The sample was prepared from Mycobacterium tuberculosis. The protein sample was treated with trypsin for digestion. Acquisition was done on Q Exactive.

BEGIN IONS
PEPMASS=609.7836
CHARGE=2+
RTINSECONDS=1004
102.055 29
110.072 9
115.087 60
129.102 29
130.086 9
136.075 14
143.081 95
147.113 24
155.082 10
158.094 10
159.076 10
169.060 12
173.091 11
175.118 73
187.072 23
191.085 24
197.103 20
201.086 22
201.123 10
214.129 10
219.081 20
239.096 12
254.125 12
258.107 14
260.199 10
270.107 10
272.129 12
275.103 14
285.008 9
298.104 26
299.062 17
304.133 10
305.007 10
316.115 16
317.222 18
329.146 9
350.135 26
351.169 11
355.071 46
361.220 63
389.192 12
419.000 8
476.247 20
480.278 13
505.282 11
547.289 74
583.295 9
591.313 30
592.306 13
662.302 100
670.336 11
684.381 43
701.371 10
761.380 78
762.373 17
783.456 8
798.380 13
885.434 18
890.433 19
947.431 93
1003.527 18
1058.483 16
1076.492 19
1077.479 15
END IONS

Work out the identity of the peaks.
175.118 is y1, 361.220 is y3, 476.247 is y4, 547.289 is y5, 662.302 is y6, 761.380 is y7, 890.433 is y8, 947.431 is y9, 1076.492 is y10, 143.081 is b2, 272.129 is b3, 329.146 is b4, 158.094 is y1-NH3, 1058.483 is y10-H2O, 115.087 is a2, 159.076 is internal EG-CO, 169.060 is internal EG-H2O, 173.091 is internal AE-CO, 187.072 is internal EG, 201.086 is internal AE, 258.107 is internal AEG, 298.104 is internal EGE-H2O, 316.115 is internal EGE, 102.055 is imm. E

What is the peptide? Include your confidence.
AAEGEVDADSVR - near certain, 99%

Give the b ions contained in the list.
b2, b3 and b4.

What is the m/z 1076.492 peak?
The ion observed at m/z 1076.492 is y10. It represents the last 10 residues (EGEVDADSVR), charge 1+.

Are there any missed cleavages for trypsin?
No site was missed.

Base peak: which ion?
At m/z 662.302: y6, corresponding to the last 6 residues (DADSVR), charge 1+.